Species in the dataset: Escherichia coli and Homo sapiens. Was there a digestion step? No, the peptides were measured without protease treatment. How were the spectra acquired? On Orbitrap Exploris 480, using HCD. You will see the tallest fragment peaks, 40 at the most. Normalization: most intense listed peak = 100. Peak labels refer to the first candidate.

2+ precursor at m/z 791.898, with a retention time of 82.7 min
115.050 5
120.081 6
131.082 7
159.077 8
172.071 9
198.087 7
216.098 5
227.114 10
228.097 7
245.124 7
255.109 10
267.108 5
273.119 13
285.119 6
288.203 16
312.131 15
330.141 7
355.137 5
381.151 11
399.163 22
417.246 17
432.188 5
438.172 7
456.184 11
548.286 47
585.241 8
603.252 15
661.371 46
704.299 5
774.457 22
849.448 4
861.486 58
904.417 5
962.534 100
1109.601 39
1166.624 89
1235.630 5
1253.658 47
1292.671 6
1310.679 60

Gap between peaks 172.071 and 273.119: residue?
The spacing of 101.048 matches threonine (T), whose residue mass is 101.048.

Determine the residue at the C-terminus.
L/I (leucine or isoleucine).

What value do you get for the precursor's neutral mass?
First m/z − 1.00728, then × 2: 1581.781 Da.

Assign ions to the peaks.
y2: 288.203
y3: 417.246
y4: 548.286
y5: 661.371
y6: 774.457
y7: 861.486
y8: 962.534
y9: 1109.601
y10: 1166.624
y11: 1253.658
y12: 1310.679
b2: 115.050
b3: 172.071
b4: 273.119
b5: 330.141
y12-H2O: 1292.671
b4-H2O: 255.109
b5-H2O: 312.131
b6-H2O: 399.163
b7-H2O: 456.184
b8-H2O: 603.252
b9-H2O: 704.299
b11-H2O: 904.417
a4: 245.124
int. GT-CO: 131.082
int. GT: 159.077
int. GGT-H2O: 198.087
int. GGT: 216.098
immonium F: 120.081

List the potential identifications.
GGGTGSGFTSLLMERL (confident, 99%)

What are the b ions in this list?
b2, b3, b4 and b5.

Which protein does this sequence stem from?
Tubulin alpha chain-like 3 (TUBAL3, A6NHL2, Homo sapiens), residues 149 to 164; it is shared, with other genes numbering 5.

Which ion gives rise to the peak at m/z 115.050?
m/z 115.050, ion b2, the first 2 residues (GG), charge 1+.